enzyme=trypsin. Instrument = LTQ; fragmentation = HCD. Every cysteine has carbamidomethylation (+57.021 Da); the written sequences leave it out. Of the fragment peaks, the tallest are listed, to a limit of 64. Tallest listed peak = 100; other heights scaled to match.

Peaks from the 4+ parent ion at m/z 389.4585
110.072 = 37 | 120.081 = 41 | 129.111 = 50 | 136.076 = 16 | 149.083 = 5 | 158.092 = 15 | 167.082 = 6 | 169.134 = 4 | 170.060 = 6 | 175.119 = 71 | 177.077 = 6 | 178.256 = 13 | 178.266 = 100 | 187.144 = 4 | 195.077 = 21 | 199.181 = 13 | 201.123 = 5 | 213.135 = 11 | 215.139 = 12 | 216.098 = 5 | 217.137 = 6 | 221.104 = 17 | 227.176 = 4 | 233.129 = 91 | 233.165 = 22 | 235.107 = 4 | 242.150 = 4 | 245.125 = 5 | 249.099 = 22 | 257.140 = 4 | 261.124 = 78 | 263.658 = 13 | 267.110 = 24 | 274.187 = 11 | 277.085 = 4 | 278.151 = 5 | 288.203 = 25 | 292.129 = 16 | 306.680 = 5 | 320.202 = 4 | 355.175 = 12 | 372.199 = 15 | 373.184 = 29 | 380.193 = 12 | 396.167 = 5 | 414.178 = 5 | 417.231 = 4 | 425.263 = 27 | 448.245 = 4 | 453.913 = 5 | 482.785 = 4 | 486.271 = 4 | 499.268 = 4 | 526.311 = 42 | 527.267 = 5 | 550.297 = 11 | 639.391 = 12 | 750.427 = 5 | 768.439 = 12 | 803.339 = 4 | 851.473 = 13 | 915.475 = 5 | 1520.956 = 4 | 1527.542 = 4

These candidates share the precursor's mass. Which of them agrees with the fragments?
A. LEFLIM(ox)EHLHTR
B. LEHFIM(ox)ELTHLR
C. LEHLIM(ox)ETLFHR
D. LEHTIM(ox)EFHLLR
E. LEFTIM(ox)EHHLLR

B.

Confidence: 99%
Labelled peaks: imm H = 110.072 | imm F = 120.081 | y1-NH3 = 158.092 | y1 = 175.119 | y3++ = 213.135 | a2 = 215.139 | y4++ = 263.658 | y2 = 288.203 | y5++ = 320.202 | b3 = 380.193 | int EHF-H2O = 396.167 | int EHF = 414.178 | y3 = 425.263 | a4 = 499.268 | y4 = 526.311 | b4 = 527.267 | y5 = 639.391 | y6-H2O = 750.427 | y6 = 768.439 | y7-CH4SO = 851.473 | y7 = 915.475